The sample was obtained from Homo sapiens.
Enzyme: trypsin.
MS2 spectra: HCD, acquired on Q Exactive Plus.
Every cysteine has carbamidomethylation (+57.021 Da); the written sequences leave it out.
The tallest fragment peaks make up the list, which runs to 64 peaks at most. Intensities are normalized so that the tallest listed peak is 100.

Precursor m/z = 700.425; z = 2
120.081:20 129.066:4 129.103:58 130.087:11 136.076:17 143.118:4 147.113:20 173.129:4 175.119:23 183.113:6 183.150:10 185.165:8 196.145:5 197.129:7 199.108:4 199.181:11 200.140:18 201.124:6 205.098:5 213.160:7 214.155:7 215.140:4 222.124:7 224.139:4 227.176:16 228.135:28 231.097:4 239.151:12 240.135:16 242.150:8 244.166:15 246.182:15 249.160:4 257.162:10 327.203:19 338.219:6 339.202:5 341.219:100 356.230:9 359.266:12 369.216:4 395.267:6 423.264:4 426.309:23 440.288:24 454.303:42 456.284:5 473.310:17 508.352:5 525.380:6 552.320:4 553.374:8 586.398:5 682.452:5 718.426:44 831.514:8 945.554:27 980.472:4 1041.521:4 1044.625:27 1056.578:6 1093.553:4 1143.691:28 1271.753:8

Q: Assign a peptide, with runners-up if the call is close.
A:
- KQVVNIPSFIVR	99%

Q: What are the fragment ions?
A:
imm F 120.081
y1 175.119
b2-H2O 239.151
b2-NH3 240.135
b2 257.162
int. QVV 327.203
b3-H2O 338.219
b3-NH3 339.202
b3 356.230
b5-NH3 552.320
y6 718.426
y7 831.514
y8 945.554
y9 1044.625
y10 1143.691
y11 1271.753

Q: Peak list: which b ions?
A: b2 and b3.

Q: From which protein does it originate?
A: Small ribosomal subunit protein uS4 (RPS9, P46781), residues 139 to 150.

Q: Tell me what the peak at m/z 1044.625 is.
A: mz=1044.625; ion=y9; description=the last 9 residues (VNIPSFIVR), charge 1+